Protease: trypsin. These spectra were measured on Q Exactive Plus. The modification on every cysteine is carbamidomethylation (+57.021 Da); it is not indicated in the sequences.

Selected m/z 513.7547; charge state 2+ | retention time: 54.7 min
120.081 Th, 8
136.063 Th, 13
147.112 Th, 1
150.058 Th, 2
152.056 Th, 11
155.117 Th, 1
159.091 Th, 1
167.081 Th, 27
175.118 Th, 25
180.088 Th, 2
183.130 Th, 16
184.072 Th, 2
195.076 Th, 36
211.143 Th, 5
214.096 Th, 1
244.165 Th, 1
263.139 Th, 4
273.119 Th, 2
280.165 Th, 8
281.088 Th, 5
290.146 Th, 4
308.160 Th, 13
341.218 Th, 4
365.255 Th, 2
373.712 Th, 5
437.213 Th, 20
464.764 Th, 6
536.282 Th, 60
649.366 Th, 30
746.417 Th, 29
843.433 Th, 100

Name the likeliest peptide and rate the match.
* IS[Phospho]PIVFDR 99%

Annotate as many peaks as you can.
120.081 is immonium F | 175.118 is y1 | 211.143 is internal PI | 273.119 is y2-NH3 | 280.165 is b3-H3PO4 | 281.088 is b2 | 290.146 is y2 | 373.712 is y6(2+) | 437.213 is y3 | 464.764 is p-H3PO4(2+) | 536.282 is y4 | 649.366 is y5 | 746.417 is y6

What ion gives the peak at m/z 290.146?
That's y2 at m/z 290.146, in other words the last 2 residues (DR), charge 1+.

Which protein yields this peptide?
YTH domain-containing protein 1 (YTHDC1, Q96MU7), residues 307 to 314.